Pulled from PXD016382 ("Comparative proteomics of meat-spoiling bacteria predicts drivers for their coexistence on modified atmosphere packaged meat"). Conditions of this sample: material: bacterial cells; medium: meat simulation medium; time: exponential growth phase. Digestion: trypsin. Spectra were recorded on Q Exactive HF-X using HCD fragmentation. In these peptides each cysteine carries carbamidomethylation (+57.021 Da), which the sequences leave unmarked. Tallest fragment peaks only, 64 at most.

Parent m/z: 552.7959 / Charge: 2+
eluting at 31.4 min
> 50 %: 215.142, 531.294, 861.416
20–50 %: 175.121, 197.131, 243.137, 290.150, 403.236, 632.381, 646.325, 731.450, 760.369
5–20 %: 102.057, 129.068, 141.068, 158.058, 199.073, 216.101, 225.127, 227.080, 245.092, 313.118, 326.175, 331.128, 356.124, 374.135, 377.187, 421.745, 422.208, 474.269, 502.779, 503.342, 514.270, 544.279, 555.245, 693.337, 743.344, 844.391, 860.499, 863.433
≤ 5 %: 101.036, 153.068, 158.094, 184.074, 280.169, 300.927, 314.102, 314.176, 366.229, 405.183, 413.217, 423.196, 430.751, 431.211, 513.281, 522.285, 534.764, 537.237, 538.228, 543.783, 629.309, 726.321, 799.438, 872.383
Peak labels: 632.38 y5, 731.45 y6, 503.34 y4, 356.12 b4-18, 860.50 y7, 544.28 precursor-17^2+, 227.08 b3-18, 374.14 b4, 102.06 imm. E, 245.09 b3, 502.78 y9^2+, 474.27 y8^2+, 158.06 b2, 421.75 y7-18^2+, 366.23 y6^2+, 430.75 y7^2+, 543.78 precursor-18^2+, 101.04 b1
Best candidate: [+43.0058]-GGSEVESLRK, more likely than not, 80% / something else, less likely, 20%